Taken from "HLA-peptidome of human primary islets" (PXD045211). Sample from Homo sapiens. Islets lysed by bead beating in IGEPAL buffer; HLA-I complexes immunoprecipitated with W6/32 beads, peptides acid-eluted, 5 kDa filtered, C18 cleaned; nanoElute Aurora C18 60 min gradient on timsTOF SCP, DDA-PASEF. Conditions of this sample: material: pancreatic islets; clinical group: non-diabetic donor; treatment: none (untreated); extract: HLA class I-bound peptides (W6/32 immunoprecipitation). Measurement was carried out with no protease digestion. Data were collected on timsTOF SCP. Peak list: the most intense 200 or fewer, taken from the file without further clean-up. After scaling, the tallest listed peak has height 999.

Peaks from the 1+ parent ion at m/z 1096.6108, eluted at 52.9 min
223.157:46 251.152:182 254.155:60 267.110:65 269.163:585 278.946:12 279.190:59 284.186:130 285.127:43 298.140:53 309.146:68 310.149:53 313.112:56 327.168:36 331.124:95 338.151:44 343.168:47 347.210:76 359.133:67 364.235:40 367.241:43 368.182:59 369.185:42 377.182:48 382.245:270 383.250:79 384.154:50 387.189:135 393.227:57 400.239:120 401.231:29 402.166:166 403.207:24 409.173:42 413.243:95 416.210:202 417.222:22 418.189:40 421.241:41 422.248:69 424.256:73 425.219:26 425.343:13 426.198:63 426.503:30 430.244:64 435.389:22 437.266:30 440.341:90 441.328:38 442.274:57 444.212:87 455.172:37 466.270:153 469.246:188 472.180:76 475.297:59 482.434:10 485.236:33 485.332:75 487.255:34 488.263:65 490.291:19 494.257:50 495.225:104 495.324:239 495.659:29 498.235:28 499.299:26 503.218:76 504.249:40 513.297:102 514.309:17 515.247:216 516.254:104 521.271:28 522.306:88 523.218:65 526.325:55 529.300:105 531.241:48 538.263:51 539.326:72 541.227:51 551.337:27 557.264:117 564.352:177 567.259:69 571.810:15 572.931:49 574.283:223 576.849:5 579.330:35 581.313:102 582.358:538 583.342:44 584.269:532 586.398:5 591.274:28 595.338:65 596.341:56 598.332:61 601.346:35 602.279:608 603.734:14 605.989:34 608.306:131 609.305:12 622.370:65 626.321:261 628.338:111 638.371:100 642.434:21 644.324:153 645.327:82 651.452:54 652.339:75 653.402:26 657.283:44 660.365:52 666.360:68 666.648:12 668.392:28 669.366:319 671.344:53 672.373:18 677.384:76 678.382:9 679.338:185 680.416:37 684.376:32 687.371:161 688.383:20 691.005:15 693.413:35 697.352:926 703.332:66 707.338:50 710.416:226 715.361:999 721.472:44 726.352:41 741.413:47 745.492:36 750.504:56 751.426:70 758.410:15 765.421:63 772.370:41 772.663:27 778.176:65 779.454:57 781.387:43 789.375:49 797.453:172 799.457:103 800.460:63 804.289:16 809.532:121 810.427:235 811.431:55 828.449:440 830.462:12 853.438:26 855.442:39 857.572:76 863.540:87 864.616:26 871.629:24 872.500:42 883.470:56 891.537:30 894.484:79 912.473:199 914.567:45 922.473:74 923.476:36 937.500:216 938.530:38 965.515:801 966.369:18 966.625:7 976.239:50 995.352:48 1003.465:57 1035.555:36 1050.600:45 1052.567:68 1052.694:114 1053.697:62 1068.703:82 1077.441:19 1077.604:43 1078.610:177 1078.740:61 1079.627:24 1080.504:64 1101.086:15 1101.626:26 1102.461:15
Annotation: 269.163 -> y2 +HL; 382.245 -> y3 +L; 495.324 -> y4 +L; 582.358 -> y5 +S; 653.402 -> y6 +A; 710.416 -> y7 +G; 797.453 -> y8 +S; 912.473 -> y9 +D; 387.189 -> b4; 444.212 -> b5 +G; 515.247 -> b6 +A; 602.279 -> b7 +S; 715.361 -> b8 +L; 828.449 -> b9 +L; 965.515 -> b10 +H; 251.152 -> y2-H2O; 364.235 -> y3-H2O; 564.352 -> y5-H2O; 779.454 -> y8-H2O; 894.484 -> y9-H2O; 426.198 -> b5-H2O; 584.269 -> b7-H2O; 697.352 -> b8-H2O; 810.427 -> b9-H2O; 416.210 -> a5; 487.255 -> a6; 574.283 -> a7; 687.371 -> a8; 800.460 -> a9; 937.500 -> a10; 1078.610 -> p-H2O; 331.124 -> internal DSGA; 383.250 -> y3 isotope; 516.254 -> b6 isotope; 688.383 -> a8 isotope; 811.431 -> b9-H2O isotope; 1079.627 -> p-H2O isotope
Best match: ALDSGASLLHL
P(correct): 99%
Molecular formula: C48H81N13O16
Theoretical neutral mass: 1095.5924 Da
Precursor mass error: +10.1 ppm
Share of listed intensity explained: 50%
Backbone bonds with an ion: 9 of 10
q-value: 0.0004
From protein: Receptor-interacting serine/threonine-protein kinase 4 (RIPK4, P57078)
Location: 482-492
Stretches of unproven order: A1-L2